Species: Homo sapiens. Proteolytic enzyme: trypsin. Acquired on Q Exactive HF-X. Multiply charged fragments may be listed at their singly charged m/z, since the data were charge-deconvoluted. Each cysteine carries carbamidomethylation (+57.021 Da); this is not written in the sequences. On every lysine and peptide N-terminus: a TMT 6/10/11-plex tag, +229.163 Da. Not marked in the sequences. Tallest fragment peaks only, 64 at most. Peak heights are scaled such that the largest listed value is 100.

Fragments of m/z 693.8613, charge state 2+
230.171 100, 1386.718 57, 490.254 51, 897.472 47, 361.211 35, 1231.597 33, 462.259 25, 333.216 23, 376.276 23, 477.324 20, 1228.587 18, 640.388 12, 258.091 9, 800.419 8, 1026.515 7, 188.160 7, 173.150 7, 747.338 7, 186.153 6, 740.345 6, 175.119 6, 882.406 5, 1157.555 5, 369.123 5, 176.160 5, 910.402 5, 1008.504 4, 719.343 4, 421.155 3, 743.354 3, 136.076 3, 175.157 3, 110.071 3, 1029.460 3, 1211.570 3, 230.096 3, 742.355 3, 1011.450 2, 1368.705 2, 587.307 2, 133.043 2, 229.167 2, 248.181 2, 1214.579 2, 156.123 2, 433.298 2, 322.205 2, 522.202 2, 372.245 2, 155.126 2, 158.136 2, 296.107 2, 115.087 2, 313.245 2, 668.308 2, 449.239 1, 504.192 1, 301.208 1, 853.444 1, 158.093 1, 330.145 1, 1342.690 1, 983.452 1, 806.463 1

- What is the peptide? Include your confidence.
  1. MEPCYTK (99%)

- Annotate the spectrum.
  Imm-C(cam) 133.043, Imm-Y 136.076, internal PC-CO 230.096, tag ion 230.171, internal PC 258.091, a1 333.216, b1 361.211, y1 376.276, internal PCY 421.155, y5++ 449.239, a2 462.259, y2 477.324, b2 490.254, internal PCYT 522.202, b3 587.307, y3 640.388, a4 719.343, b4 747.338, y4 800.419, a5 882.406, y5 897.472, b5 910.402, a6 983.452, y6-H2O 1008.504, b6 1011.450, y6 1026.515, prec 1386.718

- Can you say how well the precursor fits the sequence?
  We calculate m/z 693.8617, so the error is -0.6 ppm.